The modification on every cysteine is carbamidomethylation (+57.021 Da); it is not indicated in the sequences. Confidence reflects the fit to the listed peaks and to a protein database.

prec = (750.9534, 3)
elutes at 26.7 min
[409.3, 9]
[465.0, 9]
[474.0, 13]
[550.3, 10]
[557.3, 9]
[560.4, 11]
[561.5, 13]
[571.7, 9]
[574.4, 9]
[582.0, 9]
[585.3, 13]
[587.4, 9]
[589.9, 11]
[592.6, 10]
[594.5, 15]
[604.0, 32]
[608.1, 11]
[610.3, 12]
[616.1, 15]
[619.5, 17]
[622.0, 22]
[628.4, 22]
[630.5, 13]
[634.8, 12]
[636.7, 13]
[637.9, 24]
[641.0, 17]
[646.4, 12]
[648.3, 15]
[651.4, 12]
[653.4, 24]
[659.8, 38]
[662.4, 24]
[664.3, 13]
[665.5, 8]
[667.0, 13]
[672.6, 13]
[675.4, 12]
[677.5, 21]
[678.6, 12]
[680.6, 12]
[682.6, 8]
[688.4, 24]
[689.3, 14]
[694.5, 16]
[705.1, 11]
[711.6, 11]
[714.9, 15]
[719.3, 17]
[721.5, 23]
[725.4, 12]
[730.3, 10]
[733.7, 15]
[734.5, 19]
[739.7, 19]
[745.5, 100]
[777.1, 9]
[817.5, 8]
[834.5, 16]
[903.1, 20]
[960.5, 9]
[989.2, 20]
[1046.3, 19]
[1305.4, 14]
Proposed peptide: CDGDHDCADGSDEKECKPR
Confidence in the match: high, 90%
PTMs: only the fixed ones | Share of listed intensity explained: 10% | Cleavages seen: 6 of 18 | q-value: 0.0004 | Protein's organism: Pogona vitticeps | Residues whose order the peaks leave open: C1-D2, G3-H5, D6-D9, G10-D12, K14-E15, C16-R19
Fragment annotation: 560.4 = y4 | 817.5 = y6 | 659.8 = y17+++ | 585.3 = b5 | 1046.3 = b9 | 1305.4 = b12

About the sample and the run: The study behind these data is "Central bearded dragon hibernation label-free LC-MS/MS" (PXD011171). This one is from Pogona vitticeps. Protein digestion was performed with trypsin. Acquired on Orbitrap Fusion Lumos. Fragment tolerance: 0.5 m/z.